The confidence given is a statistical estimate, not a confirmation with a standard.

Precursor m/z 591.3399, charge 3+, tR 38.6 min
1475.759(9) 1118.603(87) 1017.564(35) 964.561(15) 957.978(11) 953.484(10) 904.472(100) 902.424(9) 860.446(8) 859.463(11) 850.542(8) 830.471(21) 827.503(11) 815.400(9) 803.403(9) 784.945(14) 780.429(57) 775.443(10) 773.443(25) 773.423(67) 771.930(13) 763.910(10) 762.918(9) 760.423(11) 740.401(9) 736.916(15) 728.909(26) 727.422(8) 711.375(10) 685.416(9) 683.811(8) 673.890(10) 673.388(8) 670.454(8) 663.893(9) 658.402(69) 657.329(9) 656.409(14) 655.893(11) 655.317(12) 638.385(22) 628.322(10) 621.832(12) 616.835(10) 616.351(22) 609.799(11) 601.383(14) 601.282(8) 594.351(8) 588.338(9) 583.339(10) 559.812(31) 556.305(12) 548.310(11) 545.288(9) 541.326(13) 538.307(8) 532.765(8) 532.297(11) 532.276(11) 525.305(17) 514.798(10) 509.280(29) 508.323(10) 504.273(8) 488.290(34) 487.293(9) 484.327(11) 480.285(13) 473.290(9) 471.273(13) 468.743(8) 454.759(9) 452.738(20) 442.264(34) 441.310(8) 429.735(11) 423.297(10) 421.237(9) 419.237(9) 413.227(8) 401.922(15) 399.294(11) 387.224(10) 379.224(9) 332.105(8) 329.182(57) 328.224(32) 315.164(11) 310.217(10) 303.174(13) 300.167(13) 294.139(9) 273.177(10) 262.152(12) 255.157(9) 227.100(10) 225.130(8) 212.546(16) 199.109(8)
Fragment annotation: 904.47 -> y7, 1118.60 -> y9, 658.40 -> y5, 773.42 -> y6, 780.43 -> y13++, 329.18 -> int SQL, 1017.56 -> y8, 442.26 -> int SQLL, 488.29 -> y3, 328.22 -> int LLT, 559.81 -> y9++, 509.28 -> y8++, 616.35 -> y10++, 452.74 -> y7++, 736.92 -> y12++, 601.38 -> y4, 303.17 -> y2, 541.33 -> b5, 471.27 -> y3-NH3, 771.93 -> y13-NH3++, 387.22 -> y6++, 663.89 -> y11-H2O++, 441.31 -> int LLTL, 850.54 -> b8-H2O
Call: IVSQLLTLMDGLK[Carbamidomethyl]QR
P(correct): 0.90
Elemental formula: C77H138N22O23S
Calculated mass: 1771.0026 Da
Error: -2.7 ppm
Precursor neutral mass: 1770.998 Da
Order not shown by the fragments: I1-V2, Q4-L5, Q14-R15

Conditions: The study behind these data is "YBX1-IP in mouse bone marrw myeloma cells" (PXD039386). Sample organism: Mus musculus. Proteins interacting with YBX1 were immunoprecipitated from total lysate of mouse bone marrow myeloma cells using a YBX1 antibody and identified by mass spectrometry. Sample conditions: material: bone marrow myeloma cells; treatment: immunoprecipitation with anti-YBX1 antibody; extract: YBX1 immunoprecipitate, in-gel trypsin digest. Protease for the digest: trypsin. The instrument in this experiment was Q Exactive HF; ions were fragmented by CID.